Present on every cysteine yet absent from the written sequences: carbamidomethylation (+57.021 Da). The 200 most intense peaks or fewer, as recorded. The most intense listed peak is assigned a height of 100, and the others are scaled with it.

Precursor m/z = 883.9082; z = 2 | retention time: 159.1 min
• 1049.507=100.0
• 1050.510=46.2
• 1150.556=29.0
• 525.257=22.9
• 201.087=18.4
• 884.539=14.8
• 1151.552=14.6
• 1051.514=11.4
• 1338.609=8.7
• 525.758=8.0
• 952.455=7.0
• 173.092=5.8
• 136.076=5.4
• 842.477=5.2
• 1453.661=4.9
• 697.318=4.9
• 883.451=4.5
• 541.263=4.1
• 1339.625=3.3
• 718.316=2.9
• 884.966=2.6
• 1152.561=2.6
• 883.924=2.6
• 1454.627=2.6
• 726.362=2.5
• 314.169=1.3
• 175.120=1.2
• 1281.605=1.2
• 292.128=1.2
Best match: AELDGMTPPEYASMVR
Match confidence: confident
Modifications: none | Explained intensity: 87% | Backbone bonds with an ion: 9 of 15 | Protein's organism: Pseudomonas putida | Measured neutral mass: 1765.802 Da | Order taken from the database: A1-E2, P9-E10, Y11-V15
Matched peaks: Imm-Y 136.076, a2 173.092, y1 175.120, b2 201.087, b3 314.169, y9(2+) 525.257, y9(2+)+i 525.758, b7 718.316, y6 726.362, y8 952.455, y9 1049.507, y9+i 1050.510, y9+2i 1051.514, y10 1150.556, y10+i 1151.552, y10+2i 1152.561, y11 1281.605, y12 1338.609, y13 1453.661

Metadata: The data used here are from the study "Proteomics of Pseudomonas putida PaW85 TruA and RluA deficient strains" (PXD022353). The sample is from Pseudomonas putida KT2440. Recorded for this sample: strain: PaW85 (KT2440 isogenic); material: whole cells; genotype: truA deletion; medium: M9 glucose + casamino acids; time: mid-log phase. Enzyme: trypsin. MS/MS acquired on LTQ Orbitrap XL.